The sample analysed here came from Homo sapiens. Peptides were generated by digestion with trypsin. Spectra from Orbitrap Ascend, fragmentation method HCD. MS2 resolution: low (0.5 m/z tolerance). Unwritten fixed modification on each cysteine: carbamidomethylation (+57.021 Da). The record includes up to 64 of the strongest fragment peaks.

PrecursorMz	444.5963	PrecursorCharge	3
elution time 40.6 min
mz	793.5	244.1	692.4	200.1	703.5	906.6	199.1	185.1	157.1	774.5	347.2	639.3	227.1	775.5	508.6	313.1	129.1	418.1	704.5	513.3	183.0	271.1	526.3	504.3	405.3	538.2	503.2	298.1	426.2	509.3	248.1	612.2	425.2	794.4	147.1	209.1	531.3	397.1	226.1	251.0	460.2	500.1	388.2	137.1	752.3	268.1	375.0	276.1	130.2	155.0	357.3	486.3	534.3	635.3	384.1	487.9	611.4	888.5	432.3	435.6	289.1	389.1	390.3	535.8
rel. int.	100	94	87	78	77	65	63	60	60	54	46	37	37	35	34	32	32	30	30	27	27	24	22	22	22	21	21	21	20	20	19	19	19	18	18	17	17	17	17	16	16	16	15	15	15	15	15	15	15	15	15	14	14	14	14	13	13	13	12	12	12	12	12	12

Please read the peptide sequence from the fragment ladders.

The precursor at m/z 444.5963 with charge 3+ has a neutral mass of 1330.767 Da.

The y ladder begins at 19.018 (water plus a proton) and is read from the C-terminus:
y? 155.0: +136.0 = an unresolved gap
y? 268.1: +113.1 = L/I
y? 405.3: +137.2 = H
y? 534.3: +129.0 = E
y? 635.3: +101.0 = T
y? 692.4: +57.1 = G
y? 793.5: +101.1 = T
y? 906.6: +113.1 = L/I
End of the y ladder to MH+: 425.2 = an unresolved gap

From the N-terminus, the b series, with one proton (1.007) as its origin:
b2 227.1: +226.1 = a gap that fits E + P, or L/I + L/I (order open)
b3 298.1: +71.0 = A
b4 426.2: +128.1 = K/Q

Putting the steps together: {226.1}A(K/Q)LTGTEHL{136.0}. This is not a full sequence. Mass does not tell L from I, so L stands for either.

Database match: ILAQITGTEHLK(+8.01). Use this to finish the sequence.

The gap of 226.1 is IL, calculated 226.168.
The gap of 136.0 is K(+8.01), calculated 136.109.
Calculated mass 1330.770 Da; observed 1330.767 Da.

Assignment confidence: confident, 99%
Interpreted peaks: 793.5: y7, 692.4: y6, 906.6: y8, 199.1: a2, 347.2: y6 2+, 227.1: b2, 405.3: y3, 298.1: b3, 426.2: b4, 794.4: y7 13C, 397.1: y7 2+, 137.1: y1-H2O, 268.1: y2, 155.0: y1, 534.3: y4, 635.3: y5